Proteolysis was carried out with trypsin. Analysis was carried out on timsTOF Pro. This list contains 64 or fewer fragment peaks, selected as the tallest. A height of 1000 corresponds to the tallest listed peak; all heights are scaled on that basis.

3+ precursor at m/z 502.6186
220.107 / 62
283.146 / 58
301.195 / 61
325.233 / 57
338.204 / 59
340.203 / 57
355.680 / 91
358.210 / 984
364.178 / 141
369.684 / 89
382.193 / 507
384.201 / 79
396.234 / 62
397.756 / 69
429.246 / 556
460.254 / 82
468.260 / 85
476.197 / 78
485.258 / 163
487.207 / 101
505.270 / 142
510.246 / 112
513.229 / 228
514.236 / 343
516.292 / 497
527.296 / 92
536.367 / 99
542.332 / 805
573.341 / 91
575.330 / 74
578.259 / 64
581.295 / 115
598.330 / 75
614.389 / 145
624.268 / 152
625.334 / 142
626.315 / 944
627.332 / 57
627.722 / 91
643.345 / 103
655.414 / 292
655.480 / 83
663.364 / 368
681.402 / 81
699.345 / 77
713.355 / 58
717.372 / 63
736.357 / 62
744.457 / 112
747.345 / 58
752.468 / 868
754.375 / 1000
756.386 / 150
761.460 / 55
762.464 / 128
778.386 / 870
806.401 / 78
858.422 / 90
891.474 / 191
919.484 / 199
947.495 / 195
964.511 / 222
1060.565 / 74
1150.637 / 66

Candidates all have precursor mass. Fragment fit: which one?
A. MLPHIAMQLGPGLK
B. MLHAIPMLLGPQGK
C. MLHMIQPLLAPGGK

Answer: C (MLHMIQPLLAPGGK). Matched b and y ions per candidate: 1 for A, 3 for B and 10 for C.

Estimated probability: 0.99
Identified fragments:
mz,ion
358.210,y4
364.178,b3-H2O
382.193,b3
429.246,y5
510.246,internal-HMIQ
513.229,b4
542.332,y6
626.315,b5
643.345,b12-NH3^2+
655.414,y7
736.357,b6-H2O
752.468,y8
754.375,b6
964.511,b8
1060.565,b9-NH3